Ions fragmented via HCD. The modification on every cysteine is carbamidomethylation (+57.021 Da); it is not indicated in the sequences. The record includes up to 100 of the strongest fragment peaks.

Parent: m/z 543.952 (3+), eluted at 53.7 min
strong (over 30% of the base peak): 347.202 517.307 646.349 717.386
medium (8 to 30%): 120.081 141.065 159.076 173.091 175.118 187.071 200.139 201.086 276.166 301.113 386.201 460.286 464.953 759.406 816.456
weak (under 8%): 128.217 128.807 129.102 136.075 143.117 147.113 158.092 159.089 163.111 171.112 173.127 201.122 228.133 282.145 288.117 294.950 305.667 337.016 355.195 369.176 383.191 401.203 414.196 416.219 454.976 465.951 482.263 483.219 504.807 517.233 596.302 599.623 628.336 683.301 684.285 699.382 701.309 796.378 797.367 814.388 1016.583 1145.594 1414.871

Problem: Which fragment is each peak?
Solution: y7 (717.386), y5 (517.307), y6 (646.349), y3 (347.202), y8 (816.456), internal AE (201.086), b3 (301.113), internal NI-CO (200.139), b2 (187.071), y4 (460.286), y2 (276.166), y1 (175.118), a2 (159.076), internal AT (173.091), a4 (386.201), internal VA-CO (143.117), b8-H2O (796.378), internal NI (228.133), internal SL-CO (173.127), y6-H2O (628.336), b7 (701.309), internal AES (288.117), internal VA (171.112), b8-NH3 (797.367), b7-H2O (683.301), b7-NH3 (684.285), b4 (414.196), y7-H2O (699.382), b8 (814.388), internal IAES (401.203), internal SL (201.122), y1-NH3 (158.092)

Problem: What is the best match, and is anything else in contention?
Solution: GENIAESLVAEGLATR (99%)

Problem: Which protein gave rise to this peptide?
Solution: Staphylococcal nuclease domain-containing protein 1 (SND1, Q7KZF4), residues 120 to 135.